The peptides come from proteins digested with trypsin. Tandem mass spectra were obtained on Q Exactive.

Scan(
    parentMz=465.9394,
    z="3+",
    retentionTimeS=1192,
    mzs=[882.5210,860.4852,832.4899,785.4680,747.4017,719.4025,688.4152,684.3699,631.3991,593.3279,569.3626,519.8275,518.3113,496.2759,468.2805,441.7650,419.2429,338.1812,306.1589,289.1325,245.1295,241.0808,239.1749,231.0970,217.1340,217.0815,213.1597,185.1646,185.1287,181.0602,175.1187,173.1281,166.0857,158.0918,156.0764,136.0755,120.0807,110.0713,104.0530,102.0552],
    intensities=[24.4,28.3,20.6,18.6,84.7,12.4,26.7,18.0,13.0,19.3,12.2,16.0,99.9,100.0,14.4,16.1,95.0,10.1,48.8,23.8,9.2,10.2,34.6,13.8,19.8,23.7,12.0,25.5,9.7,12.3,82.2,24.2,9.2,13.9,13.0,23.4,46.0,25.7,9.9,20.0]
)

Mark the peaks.
496.2759 is b4-18, 518.3113 is y4, 419.2429 is y3, 747.4017 is b7-18, 175.1187 is y1, 306.1589 is y2, 860.4852 is b8-18, 688.4152 is y6, 185.1646 is int. IV-28, 882.5210 is y8, 289.1325 is y2-17, 102.0552 is a1, 593.3279 is b5-18, 785.4680 is y7, 441.7650 is y8(2+), 519.8275 is y9(2+), 158.0918 is y1-17, 231.0970 is a2, 631.3991 is y5, 569.3626 is y10(2+), 213.1597 is int. IV, 241.0808 is b2-18, 104.0530 is immonium M, 245.1295 is int. IM

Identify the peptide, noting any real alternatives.
EEVK(+28.03)PPGIVIMR 90%

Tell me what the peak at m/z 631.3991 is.
The identity of the m/z 631.3991 peak is y5: the last 5 residues (IVIMR), charge 1+.